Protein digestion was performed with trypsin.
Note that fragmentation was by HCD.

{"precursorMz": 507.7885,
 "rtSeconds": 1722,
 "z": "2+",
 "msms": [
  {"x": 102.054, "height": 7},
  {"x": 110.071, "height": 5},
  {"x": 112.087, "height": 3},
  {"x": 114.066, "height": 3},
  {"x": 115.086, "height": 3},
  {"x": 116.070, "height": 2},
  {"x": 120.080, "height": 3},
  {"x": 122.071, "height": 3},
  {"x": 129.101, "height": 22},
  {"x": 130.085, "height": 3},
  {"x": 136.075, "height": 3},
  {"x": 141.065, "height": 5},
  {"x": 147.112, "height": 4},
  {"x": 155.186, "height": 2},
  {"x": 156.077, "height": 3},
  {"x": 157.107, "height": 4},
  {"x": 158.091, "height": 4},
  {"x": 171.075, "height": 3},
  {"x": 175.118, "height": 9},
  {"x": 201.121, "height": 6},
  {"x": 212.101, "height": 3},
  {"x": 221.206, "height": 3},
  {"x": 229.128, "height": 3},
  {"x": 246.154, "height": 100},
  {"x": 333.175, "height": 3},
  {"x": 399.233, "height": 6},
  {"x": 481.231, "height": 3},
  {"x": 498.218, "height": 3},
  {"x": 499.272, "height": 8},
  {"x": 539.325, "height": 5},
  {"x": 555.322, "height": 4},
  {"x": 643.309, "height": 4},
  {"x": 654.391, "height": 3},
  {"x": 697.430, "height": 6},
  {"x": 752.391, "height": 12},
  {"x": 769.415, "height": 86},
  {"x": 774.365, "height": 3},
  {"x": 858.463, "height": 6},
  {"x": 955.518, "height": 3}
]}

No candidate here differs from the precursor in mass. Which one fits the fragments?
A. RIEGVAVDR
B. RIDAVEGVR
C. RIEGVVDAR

Pick C, RIEGVVDAR. Matched b and y ions stand at 4 for A, 3 for B and 7 for C.

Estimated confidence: 99%
Marked peaks:
102.05: immonium E
112.09: immonium R-NH3
157.11: y1-H2O
158.09: y1-NH3
175.12: y1
229.13: y2-NH3
246.15: y2
399.23: b3
499.27: parent-NH3 2+
555.32: b5
654.39: b6
752.39: b7-NH3
769.42: b7
858.46: y8